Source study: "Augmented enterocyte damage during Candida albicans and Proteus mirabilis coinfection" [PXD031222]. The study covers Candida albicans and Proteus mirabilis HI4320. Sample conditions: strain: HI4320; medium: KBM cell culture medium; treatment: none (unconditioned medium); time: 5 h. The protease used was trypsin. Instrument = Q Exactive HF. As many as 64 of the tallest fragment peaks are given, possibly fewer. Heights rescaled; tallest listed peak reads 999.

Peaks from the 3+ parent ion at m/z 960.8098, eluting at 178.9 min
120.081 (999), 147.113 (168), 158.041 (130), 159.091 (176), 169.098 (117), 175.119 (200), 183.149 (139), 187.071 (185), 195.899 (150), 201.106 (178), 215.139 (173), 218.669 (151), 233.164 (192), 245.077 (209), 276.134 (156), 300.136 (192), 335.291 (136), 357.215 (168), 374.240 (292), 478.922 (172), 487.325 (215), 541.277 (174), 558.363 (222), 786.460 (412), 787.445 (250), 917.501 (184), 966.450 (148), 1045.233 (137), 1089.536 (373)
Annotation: 147.11 y1 | 374.24 y3 | 487.33 y4 | 558.36 y5 | 786.46 y7 | 917.50 y8 | 1089.54 y10 | 187.07 b2 | 357.22 y3-NH3 | 215.14 internal TL | 245.08 internal DE | 276.13 internal FQ | 300.14 internal PMA | 541.28 internal PMALQ | 120.08 imm(F)
Matches: {"EGLFQAAEGGTLFLDEIGDMPMALQVK": 0.90}
Formula: C128H202N30O41S2 | Monoisotopic mass: 2879.4085 Da | Mass error: -0.3 ppm | Backbone bonds with an ion: 8 of 26 | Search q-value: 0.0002 | Protein's organism: Proteus mirabilis